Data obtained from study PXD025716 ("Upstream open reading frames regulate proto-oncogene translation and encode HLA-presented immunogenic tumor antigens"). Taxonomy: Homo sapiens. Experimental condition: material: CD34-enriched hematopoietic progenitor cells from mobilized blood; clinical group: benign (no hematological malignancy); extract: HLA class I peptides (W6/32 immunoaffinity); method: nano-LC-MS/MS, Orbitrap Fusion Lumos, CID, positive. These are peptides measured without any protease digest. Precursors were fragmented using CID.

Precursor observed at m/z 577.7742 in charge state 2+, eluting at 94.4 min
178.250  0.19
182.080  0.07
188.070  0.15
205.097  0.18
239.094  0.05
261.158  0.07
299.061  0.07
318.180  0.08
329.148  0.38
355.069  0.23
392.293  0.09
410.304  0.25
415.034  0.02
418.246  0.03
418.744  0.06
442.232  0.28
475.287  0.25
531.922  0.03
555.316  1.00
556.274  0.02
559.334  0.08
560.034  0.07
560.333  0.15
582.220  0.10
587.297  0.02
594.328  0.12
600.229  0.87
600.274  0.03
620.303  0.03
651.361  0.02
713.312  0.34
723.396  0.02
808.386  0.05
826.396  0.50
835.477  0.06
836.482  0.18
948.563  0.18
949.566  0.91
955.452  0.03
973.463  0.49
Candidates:
1. YSEGYLLFY (99%)
Modified residues: none
Elemental formula: C58H75N9O16
Matched intensity: 54%
Bond coverage: 4 of 8
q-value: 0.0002
From protein: Ubiquitin carboxyl-terminal hydrolase 51 (USP51, Q70EK9)
Observed mass: 1153.534 Da
Ions assigned:
| m/z | ion |
|---|---|
| 182.080 | y1 |
| 329.148 | y2 |
| 442.232 | y3 |
| 555.316 | y4 |
| 600.229 | b5 |
| 713.312 | b6 |
| 826.396 | b7 |
| 973.463 | b8 |
| 582.220 | b5-H2O |
| 808.386 | b7-H2O |
| 955.452 | b8-H2O |
| 261.158 | int. LF |
Apparently also in the isolation window: RVFGVYLLW (2+), giving y1 205.097, y2 318.180, b5 559.334, y4 594.328, b7 835.477, b8 948.563